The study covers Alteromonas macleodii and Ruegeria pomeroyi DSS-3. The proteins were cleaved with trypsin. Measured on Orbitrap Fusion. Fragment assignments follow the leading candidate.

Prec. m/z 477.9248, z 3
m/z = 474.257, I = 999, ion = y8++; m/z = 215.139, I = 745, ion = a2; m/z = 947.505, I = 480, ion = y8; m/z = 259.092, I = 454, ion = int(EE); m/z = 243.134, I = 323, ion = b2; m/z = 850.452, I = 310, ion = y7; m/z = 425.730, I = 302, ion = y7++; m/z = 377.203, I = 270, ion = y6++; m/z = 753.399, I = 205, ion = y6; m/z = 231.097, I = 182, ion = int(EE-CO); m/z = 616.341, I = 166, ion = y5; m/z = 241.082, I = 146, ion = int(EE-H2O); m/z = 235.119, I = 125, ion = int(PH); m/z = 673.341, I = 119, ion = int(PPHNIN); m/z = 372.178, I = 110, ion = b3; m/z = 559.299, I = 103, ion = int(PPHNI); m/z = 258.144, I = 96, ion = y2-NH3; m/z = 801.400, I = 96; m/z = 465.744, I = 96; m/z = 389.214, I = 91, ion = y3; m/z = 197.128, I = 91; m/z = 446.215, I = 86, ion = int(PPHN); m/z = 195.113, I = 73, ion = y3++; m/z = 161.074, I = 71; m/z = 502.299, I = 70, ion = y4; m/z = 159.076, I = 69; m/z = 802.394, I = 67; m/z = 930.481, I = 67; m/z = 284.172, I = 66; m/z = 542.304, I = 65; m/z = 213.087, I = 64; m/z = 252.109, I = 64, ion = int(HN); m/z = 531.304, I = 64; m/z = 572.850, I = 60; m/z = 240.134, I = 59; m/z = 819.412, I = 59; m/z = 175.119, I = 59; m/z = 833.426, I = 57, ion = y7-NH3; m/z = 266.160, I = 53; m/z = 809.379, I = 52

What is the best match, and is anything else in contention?
IEEIPPHNINQK
Confidence: 0.99

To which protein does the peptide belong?
Aspartokinase (SPO3035, Q5LP17, Ruegeria pomeroyi), residues 113 to 124.

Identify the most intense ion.
The ion at m/z 474.257 is y8++, corresponding to the last 8 residues (PPHNINQK), charge 2+.

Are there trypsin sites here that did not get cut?
Zero missed sites.